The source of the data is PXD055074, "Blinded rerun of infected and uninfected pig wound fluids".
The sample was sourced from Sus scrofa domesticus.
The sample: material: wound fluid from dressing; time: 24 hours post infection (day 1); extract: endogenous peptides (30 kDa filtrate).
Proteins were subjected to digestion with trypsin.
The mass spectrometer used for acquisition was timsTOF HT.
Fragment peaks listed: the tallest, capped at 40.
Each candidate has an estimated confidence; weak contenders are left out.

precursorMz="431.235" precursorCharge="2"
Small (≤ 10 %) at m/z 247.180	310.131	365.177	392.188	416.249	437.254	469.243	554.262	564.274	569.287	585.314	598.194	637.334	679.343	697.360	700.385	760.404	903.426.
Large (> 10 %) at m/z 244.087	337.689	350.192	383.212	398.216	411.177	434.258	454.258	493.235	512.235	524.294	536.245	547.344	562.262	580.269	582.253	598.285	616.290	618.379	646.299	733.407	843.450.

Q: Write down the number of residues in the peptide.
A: Peptide length = 8 residues.

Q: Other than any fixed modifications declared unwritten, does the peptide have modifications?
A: Nope.

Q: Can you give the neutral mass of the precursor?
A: That works out to 860.455 Da: (m/z − 1.00728) × 2.

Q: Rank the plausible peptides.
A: QDALTSVK
Reliability: 99%

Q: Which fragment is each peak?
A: 416.249 = y4-H2O, 434.258 = y4, 512.235 = b5-NH3, 547.344 = y5, 598.285 = b6-H2O, 616.290 = b6, 618.379 = y6, 733.407 = y7

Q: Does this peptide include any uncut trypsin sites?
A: There are none.

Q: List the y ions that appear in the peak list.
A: y4, y5, y6 and y7.

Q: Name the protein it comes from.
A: Apolipoprotein C-III (APOC3, P27917), residues 44 to 51 (not unique: other genes encoding it, 2).

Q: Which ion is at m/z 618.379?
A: m/z 618.379 represents y6, namely the last 6 residues (ALTSVK), charge 1+.